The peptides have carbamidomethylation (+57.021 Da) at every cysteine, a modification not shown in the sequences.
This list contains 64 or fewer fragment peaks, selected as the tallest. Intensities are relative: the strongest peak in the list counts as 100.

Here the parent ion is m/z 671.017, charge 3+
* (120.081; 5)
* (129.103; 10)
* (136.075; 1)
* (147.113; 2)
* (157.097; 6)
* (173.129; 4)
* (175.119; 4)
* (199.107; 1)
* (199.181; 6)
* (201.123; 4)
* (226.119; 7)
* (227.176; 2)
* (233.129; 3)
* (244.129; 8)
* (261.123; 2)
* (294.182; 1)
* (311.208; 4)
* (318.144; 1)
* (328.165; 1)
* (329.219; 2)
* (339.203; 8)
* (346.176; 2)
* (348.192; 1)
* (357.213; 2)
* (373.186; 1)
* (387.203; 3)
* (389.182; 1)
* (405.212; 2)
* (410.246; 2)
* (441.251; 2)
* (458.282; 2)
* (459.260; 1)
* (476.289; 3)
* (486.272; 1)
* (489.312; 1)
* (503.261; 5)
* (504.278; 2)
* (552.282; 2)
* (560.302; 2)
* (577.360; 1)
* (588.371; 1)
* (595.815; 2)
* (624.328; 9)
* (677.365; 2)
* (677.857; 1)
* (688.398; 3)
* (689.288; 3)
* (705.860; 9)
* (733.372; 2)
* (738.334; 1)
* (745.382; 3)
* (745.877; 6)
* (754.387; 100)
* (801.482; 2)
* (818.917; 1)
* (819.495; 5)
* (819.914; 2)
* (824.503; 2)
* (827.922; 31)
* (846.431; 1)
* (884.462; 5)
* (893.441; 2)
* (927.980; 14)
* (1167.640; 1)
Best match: GVSLFPYGAGAGDLEFVRR
Confidence in the match: 0.99
Not ruled out: none in contention
Matched intensity: 80%
Bonds covered: 11 of 18
Stretches of unproven order: G1-V2, G10-D13, L14-E15, F16-R18
Interpreted peaks:
* (120.081; 5) (Imm-F)
* (129.103; 10) (a2)
* (136.075; 1) (Imm-Y)
* (147.113; 2) (?)
* (157.097; 6) (b2)
* (173.129; 4) (internal SL-CO)
* (175.119; 4) (y1)
* (199.107; 1) (?)
* (199.181; 6) (?)
* (201.123; 4) (internal SL)
* (226.119; 7) (b3-H2O)
* (227.176; 2) (?)
* (233.129; 3) (internal PY-CO)
* (244.129; 8) (b3)
* (261.123; 2) (internal PY)
* (294.182; 1) (?)
* (311.208; 4) (?)
* (318.144; 1) (internal PYG)
* (328.165; 1) (?)
* (329.219; 2) (a4)
* (339.203; 8) (b4-H2O)
* (346.176; 2) (?)
* (348.192; 1) (internal SLF)
* (357.213; 2) (b4)
* (373.186; 1) (?)
* (387.203; 3) (?)
* (389.182; 1) (internal PYGA)
* (405.212; 2) (?)
* (410.246; 2) (y6++)
* (441.251; 2) (?)
* (458.282; 2) (?)
* (459.260; 1) (?)
* (476.289; 3) (a5)
* (486.272; 1) (b5-H2O)
* (489.312; 1) (?)
* (503.261; 5) (?)
* (504.278; 2) (b5)
* (552.282; 2) (?)
* (560.302; 2) (y10++)
* (577.360; 1) (y4)
* (588.371; 1) (?)
* (595.815; 2) (y11++)
* (624.328; 9) (y12++)
* (677.365; 2) (?)
* (677.857; 1) (?)
* (688.398; 3) (?)
* (689.288; 3) (?)
* (705.860; 9) (y13++)
* (733.372; 2) (?)
* (738.334; 1) (?)
* (745.382; 3) (y14-H2O++)
* (745.877; 6) (y14-NH3++)
* (754.387; 100) (y14++)
* (801.482; 2) (?)
* (818.917; 1) (y15-H2O++)
* (819.495; 5) (?)
* (819.914; 2) (?)
* (824.503; 2) (?)
* (827.922; 31) (y15++)
* (846.431; 1) (?)
* (884.462; 5) (y16++)
* (893.441; 2) (?)
* (927.980; 14) (y17++)
* (1167.640; 1) (?)

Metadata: Peptides were fragmented with HCD. The sample consists of synthetic peptides.